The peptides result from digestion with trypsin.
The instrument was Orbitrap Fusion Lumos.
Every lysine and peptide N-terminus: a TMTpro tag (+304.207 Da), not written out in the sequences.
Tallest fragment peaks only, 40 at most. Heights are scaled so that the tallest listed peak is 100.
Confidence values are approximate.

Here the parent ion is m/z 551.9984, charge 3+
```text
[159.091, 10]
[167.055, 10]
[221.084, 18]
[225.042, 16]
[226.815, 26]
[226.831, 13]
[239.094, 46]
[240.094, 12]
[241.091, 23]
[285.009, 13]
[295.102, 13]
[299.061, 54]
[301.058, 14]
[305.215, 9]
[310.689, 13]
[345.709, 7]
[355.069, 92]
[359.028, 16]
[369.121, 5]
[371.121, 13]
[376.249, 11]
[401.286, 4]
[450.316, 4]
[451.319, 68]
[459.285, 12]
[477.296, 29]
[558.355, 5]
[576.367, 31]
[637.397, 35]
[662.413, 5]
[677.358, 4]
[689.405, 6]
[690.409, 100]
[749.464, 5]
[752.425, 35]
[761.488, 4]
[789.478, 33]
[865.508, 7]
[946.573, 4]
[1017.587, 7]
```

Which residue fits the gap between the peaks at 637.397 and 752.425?
The step is 115.028; asparagine (N) with deamidation has residue mass 115.027 and matches it.

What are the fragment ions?
y1 451.32, y2 637.40, y3 752.43, y4 865.51, b1 376.25, b2 477.30, b3 576.37, b4 690.41, b5 789.48, b7 1017.59, y2-NH3 2+ 310.69, b2-H2O 459.29, b3-H2O 558.36, a4 662.41, immonium W 159.09, intact tag 305.22

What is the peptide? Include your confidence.
ATVNVLN[+0.9840]WK, 99%

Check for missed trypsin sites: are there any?
None present.

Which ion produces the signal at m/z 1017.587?
For m/z 1017.587, the assignment is b7: the first 7 residues (ATVNVLN), charge 1+.